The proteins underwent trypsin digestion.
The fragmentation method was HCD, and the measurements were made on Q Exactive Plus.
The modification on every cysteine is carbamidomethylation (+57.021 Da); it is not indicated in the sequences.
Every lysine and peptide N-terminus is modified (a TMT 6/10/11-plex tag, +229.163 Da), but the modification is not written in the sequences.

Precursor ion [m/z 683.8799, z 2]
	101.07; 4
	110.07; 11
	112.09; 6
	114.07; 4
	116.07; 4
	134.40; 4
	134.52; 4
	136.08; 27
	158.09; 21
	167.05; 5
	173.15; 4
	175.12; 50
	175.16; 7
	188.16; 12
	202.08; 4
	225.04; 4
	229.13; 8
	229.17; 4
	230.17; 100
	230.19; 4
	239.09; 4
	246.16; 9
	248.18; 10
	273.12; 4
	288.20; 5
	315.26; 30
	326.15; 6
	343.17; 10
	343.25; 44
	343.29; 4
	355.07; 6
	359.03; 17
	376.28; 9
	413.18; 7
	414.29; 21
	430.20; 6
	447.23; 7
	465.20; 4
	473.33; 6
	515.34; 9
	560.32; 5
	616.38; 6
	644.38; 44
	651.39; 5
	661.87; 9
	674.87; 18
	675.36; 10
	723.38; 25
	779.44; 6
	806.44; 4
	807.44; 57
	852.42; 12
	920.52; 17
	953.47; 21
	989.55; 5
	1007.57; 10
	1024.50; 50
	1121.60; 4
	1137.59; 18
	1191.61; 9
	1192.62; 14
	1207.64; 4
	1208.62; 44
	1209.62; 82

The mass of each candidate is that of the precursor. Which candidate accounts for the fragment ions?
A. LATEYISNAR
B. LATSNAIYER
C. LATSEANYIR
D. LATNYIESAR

A.

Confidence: 0.99
Fragment annotation: 112.09 (imm(R-NH3)), 136.08 (imm(Y)), 158.09 (y1-NH3), 175.12 (y1), 202.08 (int. SN), 229.13 (y2-NH3), 230.17 (intact tag), 246.16 (y2), 273.12 (int. SNA), 315.26 (a1), 343.17 (y3-NH3), 343.25 (b1), 414.29 (b2), 430.20 (y4-NH3), 447.23 (y4), 465.20 (int. ATEY), 515.34 (b3), 560.32 (y5), 616.38 (a4), 644.38 (b4), 674.87 (p-H2O++), 675.36 (p-NH3++), 723.38 (y6), 779.44 (a5), 807.44 (b5), 852.42 (y7), 920.52 (b6), 953.47 (y8), 989.55 (b7-H2O), 1007.57 (b7), 1024.50 (y9), 1121.60 (b8)